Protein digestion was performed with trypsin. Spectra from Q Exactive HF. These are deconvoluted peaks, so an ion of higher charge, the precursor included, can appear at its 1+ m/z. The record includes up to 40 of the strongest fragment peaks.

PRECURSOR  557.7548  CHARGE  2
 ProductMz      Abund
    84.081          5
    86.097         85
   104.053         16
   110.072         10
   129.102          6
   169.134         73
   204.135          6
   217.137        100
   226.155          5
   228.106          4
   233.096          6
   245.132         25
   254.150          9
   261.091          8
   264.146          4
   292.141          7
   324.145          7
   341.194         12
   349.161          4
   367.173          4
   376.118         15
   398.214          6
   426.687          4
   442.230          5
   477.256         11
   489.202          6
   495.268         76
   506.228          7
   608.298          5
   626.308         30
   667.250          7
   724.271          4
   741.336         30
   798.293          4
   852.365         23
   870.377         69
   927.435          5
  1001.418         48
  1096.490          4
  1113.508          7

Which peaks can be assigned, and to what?
204.135	y2 +GK
341.194	y3 +H
398.214	y4 +G
495.268	y5 +P
626.308	y6 +M
741.336	y7 +D
870.377	y8 +E
1001.418	y9 +M
245.132	b2 +IM
489.202	b4 +ED
129.102	y1-H2O
852.365	y8-H2O
426.687	y8-H2O(2+)
217.137	a2
233.096	internal ME-CO
261.091	internal ME
292.141	internal PGH
349.161	internal PGHG
376.118	internal MED
84.081	imm K-NH3
86.097	imm L/I
104.053	imm M
110.072	imm H

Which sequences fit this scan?
IMEDMPGHGK
Reliability: high, 99%

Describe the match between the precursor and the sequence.
Calculated m/z 557.7546 implies an error of +0.3 ppm.

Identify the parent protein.
NADH-quinone oxidoreductase subunit M (nuoM, A0A060HPA2), residues 108 to 117.